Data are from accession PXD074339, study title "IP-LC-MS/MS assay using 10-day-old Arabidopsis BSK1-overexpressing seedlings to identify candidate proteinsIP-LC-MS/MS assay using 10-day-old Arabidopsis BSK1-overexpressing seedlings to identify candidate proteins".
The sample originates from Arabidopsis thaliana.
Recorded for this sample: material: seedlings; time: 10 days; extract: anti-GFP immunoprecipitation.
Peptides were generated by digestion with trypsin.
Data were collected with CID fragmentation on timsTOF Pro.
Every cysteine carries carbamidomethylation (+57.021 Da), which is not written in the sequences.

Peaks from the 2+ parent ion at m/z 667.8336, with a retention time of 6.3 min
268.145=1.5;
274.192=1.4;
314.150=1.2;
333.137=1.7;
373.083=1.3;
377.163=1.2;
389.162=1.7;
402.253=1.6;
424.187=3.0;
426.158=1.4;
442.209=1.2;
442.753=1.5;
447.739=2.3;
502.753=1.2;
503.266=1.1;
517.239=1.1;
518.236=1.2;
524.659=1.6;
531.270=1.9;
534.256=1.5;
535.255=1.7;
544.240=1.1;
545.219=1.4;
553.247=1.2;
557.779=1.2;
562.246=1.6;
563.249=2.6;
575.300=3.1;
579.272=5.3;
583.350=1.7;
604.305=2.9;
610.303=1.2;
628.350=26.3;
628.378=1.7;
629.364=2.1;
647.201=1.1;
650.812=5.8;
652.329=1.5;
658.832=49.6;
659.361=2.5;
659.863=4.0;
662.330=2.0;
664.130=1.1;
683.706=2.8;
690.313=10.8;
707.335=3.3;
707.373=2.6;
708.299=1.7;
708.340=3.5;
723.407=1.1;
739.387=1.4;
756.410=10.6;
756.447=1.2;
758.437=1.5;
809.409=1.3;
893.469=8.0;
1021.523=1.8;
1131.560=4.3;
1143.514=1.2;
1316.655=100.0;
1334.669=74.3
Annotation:
y2 +VR	274.19
y3 +Q	402.25
y5 +PE	628.35
y6 +Q	756.41
y7 +H	893.47
y8 +Q	1021.52
y9(2+) +Q	575.30
b3 +QGQ	314.15
b4 +Q	442.21
b5 +H	579.27
b6 +Q	707.34
y6-NH3	739.39
y8-NH3(2+)	502.75
b5-NH3	562.25
b6-NH3	690.31
precursor-H2O(2+)	658.83
precursor	1334.67
Peptide: QGQQHQPEQVR (confident, 99%)
Mods: none | Calculated mass: 1333.6487 Da | Bond coverage: 7 of 10 | Specificity: one end was not made by the enzyme